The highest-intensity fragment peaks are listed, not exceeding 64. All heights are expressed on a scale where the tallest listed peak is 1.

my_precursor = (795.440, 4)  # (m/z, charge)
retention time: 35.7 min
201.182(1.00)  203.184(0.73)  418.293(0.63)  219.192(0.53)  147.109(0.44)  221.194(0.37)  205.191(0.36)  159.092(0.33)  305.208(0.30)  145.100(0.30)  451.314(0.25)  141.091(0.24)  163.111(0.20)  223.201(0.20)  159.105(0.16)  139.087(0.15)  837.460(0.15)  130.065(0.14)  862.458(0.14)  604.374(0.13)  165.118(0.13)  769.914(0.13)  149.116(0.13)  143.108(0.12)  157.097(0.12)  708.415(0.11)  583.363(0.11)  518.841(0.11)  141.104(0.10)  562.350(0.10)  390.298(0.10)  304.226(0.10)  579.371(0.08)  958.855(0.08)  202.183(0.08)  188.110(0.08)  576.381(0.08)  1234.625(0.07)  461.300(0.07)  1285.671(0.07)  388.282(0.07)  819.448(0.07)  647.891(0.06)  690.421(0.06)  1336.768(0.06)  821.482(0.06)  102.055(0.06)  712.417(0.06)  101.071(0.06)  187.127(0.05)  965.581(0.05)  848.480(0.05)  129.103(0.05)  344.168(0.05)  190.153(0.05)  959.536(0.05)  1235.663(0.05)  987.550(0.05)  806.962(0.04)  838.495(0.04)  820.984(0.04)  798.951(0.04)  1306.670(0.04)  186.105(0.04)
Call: [+304.2054]-LWK[+304.2054]EEEDGQWK[+304.2054]EEQK[+304.2054]
Estimated confidence: 99%
Not ruled out: none close
Modified residues: an iTRAQ 8-plex tag on the N-terminus, an iTRAQ 8-plex tag on K3, an iTRAQ 8-plex tag on K11 and an iTRAQ 8-plex tag on K15 | Monoisotopic mass: 3177.7381 Da | Intensity explained: 28% | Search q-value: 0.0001 | Stretches of unproven order: G8-Q9, W10-K11
Ion assignments:
- b1, 418.293
- Imm-W, 159.092
- y1, 451.314
- y4, 837.460
- b9^2, 862.458
- b2, 604.374
- b7^2, 769.914
- y3, 708.415
- b4^2, 583.363
- b3^2, 518.841
- y2-NH3, 562.350
- a1, 390.298
- y2, 579.371
- a2, 576.381
- y4-H2O, 819.448
- b5^2, 647.891
- y3-H2O, 690.421
- Imm-E, 102.055
- b6^2, 712.417
- Imm-Q, 101.071

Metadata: Origin (species): Capra hircus. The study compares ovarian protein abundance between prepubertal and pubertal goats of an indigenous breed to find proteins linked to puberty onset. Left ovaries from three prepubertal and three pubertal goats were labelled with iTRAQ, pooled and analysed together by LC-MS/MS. Sample conditions: strain: Anhui white goat; material: ovary; itraq mix: prepubertal and pubertal ovaries. Protease for the digest: trypsin. What were the spectra measured on? Q Exactive HF.